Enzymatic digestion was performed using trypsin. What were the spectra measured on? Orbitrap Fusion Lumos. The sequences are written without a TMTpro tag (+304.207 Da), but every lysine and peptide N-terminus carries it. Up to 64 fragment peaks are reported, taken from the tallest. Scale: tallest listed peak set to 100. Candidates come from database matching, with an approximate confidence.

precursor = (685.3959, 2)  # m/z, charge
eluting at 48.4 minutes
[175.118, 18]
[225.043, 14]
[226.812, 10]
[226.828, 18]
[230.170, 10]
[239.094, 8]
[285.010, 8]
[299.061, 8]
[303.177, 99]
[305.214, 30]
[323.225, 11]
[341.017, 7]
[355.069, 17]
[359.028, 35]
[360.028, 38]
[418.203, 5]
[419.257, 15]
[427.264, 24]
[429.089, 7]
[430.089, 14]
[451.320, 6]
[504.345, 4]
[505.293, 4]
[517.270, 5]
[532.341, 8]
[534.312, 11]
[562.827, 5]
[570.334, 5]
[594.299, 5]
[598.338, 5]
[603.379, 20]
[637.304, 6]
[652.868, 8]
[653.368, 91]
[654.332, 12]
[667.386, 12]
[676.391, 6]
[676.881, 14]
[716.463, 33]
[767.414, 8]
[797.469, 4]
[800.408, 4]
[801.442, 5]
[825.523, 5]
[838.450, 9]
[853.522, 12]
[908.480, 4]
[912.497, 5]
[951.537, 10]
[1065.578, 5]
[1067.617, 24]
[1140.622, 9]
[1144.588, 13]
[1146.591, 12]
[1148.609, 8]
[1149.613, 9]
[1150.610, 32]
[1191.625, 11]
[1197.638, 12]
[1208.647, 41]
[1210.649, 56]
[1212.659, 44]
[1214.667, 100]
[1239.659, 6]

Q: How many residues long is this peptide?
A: Residue count: 10.

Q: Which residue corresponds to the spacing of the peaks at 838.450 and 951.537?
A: The difference is 113.087, which corresponds to leucine or isoleucine (L/I), residue mass 113.084.

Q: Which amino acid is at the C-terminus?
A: That is arginine (R).

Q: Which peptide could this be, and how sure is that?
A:
  NLALHVDGAR [secure, 99%]

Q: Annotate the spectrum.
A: 303.177 = y3+; 716.463 = b4+; 305.214 = whole tag; 1067.617 = b7+; 427.264 = b5++; 603.379 = b3+; 175.118 = y1+; 419.257 = b1+; 676.881 = p-NH3++; 654.332 = y6+; 853.522 = b5+; 534.312 = b7++; 951.537 = y9+; 838.450 = y8+; 767.414 = y7+; 532.341 = b2+; 637.304 = y6-NH3+; 676.391 = p-H2O++; 562.827 = b8++; 517.270 = y5+; 418.203 = y4+; 598.338 = b9++; 825.523 = a5+; 504.345 = a2+

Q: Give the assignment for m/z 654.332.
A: m/z 654.332: y6+, the last 6 residues (HVDGAR), charge 1+.

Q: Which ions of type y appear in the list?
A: y1, y3, y4, y5, y6, y7, y8 and y9.

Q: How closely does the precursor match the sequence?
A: Error -1.9 ppm vs. calculated m/z 685.3972.